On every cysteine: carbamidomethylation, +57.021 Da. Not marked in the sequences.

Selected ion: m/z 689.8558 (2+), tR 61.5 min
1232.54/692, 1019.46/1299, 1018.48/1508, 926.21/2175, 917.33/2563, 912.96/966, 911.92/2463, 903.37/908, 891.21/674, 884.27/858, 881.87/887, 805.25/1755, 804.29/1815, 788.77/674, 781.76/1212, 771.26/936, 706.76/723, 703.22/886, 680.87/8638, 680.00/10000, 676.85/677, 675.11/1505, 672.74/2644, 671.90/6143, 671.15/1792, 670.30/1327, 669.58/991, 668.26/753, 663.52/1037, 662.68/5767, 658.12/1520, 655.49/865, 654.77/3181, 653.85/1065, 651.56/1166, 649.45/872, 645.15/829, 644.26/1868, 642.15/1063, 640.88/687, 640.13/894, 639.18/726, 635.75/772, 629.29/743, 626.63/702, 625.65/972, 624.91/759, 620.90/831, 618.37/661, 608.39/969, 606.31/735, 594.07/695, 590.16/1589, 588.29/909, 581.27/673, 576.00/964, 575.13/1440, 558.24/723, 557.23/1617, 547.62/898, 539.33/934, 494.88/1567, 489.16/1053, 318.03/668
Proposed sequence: SDGTTITLTNIDK
Match probability: 0.99
PTMs: none; Precursor mass error: -1.2 ppm; Intensity explained: 14%; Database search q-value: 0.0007; Neutral mass: 1377.697 Da
Peak identities: 489.16: y4, 575.13: b6, 590.16: y5, 658.12: b7-H2O, 703.22: y6, 771.26: b8-H2O, 804.29: y7, 917.33: y8, 1018.48: y9, 1232.54: b12

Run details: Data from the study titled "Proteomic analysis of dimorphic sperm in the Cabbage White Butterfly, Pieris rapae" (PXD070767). The sample is from Pieris rapae rapae. The study characterizes the sperm proteome of the Cabbage White butterfly, comparing fertilizing eupyrene sperm with anucleate apyrene sperm. Sperm morphs were separated by panning from wild-caught adult males, pooled three males per biological replicate (six per morph), and analyzed label-free with technical replicates. The peptides come from proteins digested with trypsin. MS2 spectra: CID, acquired on Orbitrap Fusion Lumos. Fragment masses are of low resolution, good to about 0.5 m/z.